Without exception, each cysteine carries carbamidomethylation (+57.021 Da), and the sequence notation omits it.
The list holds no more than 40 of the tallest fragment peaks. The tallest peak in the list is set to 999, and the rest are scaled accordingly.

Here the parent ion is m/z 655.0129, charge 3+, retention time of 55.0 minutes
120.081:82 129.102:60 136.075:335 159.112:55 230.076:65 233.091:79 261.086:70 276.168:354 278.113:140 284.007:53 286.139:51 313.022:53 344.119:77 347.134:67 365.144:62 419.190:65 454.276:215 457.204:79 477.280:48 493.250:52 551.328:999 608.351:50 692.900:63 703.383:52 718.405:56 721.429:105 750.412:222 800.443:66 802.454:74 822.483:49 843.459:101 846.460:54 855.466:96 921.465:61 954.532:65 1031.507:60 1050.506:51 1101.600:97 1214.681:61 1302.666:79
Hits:
- YNSVN[+0.9840]GIIFVHDLTNKK (secure)
Modifications: deamidation on N5
Intensity explained: 36%
Backbone bonds with an ion: 9 of 16
Source protein: Rab-like protein 3 (RABL3, Q5HYI8)
Taxon: Homo sapiens
Order taken from the database: Y1-N2, G6-I7, D12-K17
Annotated peaks: 120.08 immonium F, 129.10 y1-18, 136.08 immonium Y, 261.09 b2-17, 278.11 b2, 286.14 int N[+0.9840]GI, 347.13 b3-18, 365.14 b3, 692.90 y12(2+), 718.41 y6, 750.41 y13(2+), 843.46 y15(2+), 855.47 y7, 954.53 y8, 1101.60 y9, 1214.68 y10

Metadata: In terms of species, the sample is from Homo sapiens. Peptide fragmentation: HCD.